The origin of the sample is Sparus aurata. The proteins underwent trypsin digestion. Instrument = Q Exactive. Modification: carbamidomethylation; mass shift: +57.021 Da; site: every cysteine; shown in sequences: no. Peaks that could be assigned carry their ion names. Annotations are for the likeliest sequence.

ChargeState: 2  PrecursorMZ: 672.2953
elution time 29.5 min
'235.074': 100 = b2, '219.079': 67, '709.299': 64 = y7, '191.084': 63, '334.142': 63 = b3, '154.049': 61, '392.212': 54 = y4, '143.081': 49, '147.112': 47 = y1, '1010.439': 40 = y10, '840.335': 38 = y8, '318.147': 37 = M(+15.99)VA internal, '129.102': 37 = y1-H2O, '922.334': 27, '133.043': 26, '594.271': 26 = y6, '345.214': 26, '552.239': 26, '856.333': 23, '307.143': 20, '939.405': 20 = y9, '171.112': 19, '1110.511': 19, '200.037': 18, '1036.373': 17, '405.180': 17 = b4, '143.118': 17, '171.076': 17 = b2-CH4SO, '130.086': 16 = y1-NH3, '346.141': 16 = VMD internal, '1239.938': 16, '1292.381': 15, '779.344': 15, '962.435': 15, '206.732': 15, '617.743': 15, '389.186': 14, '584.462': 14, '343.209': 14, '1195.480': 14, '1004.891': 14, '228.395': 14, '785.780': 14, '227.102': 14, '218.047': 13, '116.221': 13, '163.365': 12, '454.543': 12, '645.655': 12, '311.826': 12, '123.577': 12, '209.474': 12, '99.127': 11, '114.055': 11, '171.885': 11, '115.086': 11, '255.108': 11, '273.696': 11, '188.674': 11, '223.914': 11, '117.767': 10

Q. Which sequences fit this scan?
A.
1. SM(+15.99)VAVMDSDSTGK [very high]

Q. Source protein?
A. Calpain small subunit 1-like (LOC115569860, A0A671TVS1), residues 298 to 310 (not unique: other genes encoding it, 1).

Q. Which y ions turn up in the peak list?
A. y1, y4, y6, y7, y8, y9 and y10.

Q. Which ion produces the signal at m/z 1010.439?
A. m/z 1010.439 corresponds to y10, i.e. the last 10 residues (AVMDSDSTGK), charge 1+.